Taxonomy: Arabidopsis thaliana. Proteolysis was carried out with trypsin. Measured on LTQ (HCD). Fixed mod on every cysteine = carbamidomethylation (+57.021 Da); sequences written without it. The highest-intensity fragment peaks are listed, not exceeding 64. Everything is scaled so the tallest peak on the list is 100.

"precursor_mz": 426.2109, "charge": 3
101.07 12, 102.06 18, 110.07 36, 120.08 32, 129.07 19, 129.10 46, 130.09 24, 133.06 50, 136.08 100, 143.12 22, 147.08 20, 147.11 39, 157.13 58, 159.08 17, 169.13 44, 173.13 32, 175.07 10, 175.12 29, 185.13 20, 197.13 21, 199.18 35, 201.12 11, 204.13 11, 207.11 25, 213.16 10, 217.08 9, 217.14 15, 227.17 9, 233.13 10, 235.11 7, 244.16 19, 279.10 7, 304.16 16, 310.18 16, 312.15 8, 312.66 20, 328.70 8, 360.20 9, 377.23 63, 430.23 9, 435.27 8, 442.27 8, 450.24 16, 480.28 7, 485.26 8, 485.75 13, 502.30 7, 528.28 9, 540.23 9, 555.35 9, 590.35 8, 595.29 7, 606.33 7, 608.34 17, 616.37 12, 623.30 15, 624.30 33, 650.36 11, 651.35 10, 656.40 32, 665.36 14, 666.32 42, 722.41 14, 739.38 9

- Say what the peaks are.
  imm Y 136.08, y(1)-H2O 129.10, y(1) 147.11, imm H 110.07, y(1)-NH3 130.09, a(2) 147.08, imm E 102.06, y(2) 310.18, y(6) 722.41, y(8)-NH3^2 485.75, imm Q 101.07, b(2) 175.07, y(7)^2 430.23, y(8)-H2O^2 485.26, y(4) 480.28, y(10)^2 595.29

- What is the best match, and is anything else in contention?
  SSDQHLELGYK
Confidence: confident

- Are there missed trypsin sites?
  No.

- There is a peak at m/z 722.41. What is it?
  m/z 722.41, ion y(6), the last 6 residues (LELGYK), charge 1+.

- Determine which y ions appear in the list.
  y1, y2, y4, y6, y7 and y10.

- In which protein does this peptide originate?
  DNA-directed RNA polymerase II subunit RPB1 (NRPB1, P18616), residues 435 to 445; number of other genes with the same peptide: 1.